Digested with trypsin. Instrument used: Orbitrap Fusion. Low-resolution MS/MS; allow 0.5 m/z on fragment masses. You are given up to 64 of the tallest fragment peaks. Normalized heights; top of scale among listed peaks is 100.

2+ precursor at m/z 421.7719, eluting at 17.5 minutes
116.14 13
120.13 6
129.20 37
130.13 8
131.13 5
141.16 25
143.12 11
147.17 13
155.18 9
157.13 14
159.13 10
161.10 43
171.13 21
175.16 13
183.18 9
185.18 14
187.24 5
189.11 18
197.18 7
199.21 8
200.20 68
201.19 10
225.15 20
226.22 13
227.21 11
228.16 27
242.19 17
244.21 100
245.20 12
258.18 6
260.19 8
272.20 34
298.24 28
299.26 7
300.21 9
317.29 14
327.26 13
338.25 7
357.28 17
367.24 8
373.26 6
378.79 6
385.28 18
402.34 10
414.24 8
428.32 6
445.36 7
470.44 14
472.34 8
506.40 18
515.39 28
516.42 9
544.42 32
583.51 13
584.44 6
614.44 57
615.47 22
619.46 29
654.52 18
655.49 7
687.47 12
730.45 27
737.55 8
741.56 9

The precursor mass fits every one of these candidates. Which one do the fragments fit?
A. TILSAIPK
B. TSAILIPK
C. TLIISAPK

B fits best. Matched ions (b and y): 7 for A, 11 for B and 7 for C.

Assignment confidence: 99%
Identified fragments: y1 147.17, y2 244.21, y3 357.28, y4 470.44, y5 583.51, y6 654.52, y7 741.56, b2 189.11, b3 260.19, b4 373.26, y1-H2O 129.20, b2-H2O 171.13, b3-H2O 242.19, a2 161.10, y5+i 584.44, y6+i 655.49